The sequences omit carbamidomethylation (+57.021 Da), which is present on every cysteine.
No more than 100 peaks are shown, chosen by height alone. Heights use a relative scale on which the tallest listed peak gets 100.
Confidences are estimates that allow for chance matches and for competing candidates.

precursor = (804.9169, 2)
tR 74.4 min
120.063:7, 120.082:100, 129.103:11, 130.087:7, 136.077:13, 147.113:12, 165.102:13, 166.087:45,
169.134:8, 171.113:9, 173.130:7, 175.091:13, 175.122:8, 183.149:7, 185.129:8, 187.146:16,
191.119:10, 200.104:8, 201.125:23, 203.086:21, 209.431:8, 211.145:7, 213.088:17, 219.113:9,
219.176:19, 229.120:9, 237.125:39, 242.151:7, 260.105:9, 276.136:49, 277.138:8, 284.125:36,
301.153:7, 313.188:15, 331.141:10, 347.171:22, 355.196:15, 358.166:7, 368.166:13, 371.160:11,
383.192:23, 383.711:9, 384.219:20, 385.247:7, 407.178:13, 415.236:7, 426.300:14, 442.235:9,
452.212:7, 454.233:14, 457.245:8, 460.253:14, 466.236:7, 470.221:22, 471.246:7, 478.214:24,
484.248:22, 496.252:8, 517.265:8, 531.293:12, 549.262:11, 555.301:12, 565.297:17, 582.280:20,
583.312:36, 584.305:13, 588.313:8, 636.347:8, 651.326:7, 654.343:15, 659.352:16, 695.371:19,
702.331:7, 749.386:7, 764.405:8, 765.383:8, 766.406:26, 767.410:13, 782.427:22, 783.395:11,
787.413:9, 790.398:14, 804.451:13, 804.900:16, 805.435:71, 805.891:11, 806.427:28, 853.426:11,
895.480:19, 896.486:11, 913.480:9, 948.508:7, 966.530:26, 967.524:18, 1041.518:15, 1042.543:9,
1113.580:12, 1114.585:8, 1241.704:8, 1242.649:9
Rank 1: LSPDAVAQLAFQMAF (prob. 99%)
Mods: none; Molecular formula: C74H113N17O21S; Error: +10.9 ppm; Matched intensity: 39%; Bond coverage: 10 of 14; Source protein: Carnitine O-palmitoyltransferase 2, mitochondrial (CPT2, P23786); Location: 461-475; Neutral mass: 1607.819 Da; Specificity: one end was not made by the enzyme; Residues the ladder does not order: L1-S2, P3-A5, Q8-L9
Fragment ions:
- 120.082: imm(F)
- 166.087: y1
- 173.130: a2
- 201.125: b2
- 219.113: y2-H2O
- 237.125: y2
- 242.151: AVA internal
- 284.125: PDA internal
- 313.188: AQL internal
- 347.171: AFQ internal
- 368.166: y3
- 371.160: SPDA internal
- 383.192: PDAV internal
- 407.178: FQM internal
- 454.233: PDAVA internal
- 466.236: b5-H2O
- 478.214: y4-H2O
- 484.248: b5
- 565.297: b6-H2O
- 583.312: b6
- 636.347: b7-H2O
- 654.343: b7
- 764.405: b8-H2O
- 765.383: b8-NH3
- 895.480: b9
- 896.486: b9 isotope
- 948.508: b10-H2O
- 966.530: b10
- 1113.580: b11
- 1114.585: b11 isotope

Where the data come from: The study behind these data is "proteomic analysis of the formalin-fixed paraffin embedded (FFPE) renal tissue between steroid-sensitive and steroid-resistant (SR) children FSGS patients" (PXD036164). Sampled organism(s): Homo sapiens. The sample: material: kidney biopsy, formalin-fixed paraffin-embedded; clinical group: focal segmental glomerulosclerosis (children). The digest was prepared with trypsin. Fragmentation: HCD; instrument: Q Exactive HF.